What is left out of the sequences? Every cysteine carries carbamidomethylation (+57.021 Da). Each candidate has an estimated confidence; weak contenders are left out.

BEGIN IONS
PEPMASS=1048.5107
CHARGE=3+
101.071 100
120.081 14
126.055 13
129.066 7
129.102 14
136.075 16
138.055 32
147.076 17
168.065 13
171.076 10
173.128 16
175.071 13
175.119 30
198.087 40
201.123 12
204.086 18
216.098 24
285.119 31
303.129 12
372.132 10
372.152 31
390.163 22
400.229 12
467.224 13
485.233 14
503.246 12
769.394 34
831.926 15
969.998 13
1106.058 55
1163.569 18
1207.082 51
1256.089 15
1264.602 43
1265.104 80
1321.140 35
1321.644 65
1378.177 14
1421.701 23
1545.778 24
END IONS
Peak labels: 175.119 is y1, 400.229 is y3, 769.394 is y7, 831.926 is y13++, 969.998 is y15++, 1106.058 is y18++, 1163.569 is y19++, 1207.082 is y20++, 1264.602 is y21++, 1321.140 is y22++, 175.071 is b2, 303.129 is b3, 390.163 is b4, 503.246 is b5, 1265.104 is b22++, 285.119 is b3-H2O, 372.152 is b4-H2O, 485.233 is b5-H2O, 1256.089 is b22-H2O++, 147.076 is a2, 173.128 is internal-SL-CO, 198.087 is internal-SQ-H2O, 201.123 is internal-SL, 216.098 is internal-SQ, 467.224 is internal-PGQSP, 101.071 is immonium Q, 120.081 is immonium F, 136.075 is immonium Y, 1321.644 is y22++ 13C
Proposed sequence: SSQSLLDSDGNTYLYWFLQRPGQSPQR, 99%
Chemical formula: C139H207N39O45
Monoisotopic mass: 3142.5108 Da
Precursor mass error: -0.2 ppm
Matched intensity: 83%
Protein match: Ig-like domain-containing protein (A0ABK0M6E7)
Location: 39-65
Organism: Rattus norvegicus

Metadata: The sample analysed here came from Rattus norvegicus. Proteolysis was carried out with trypsin.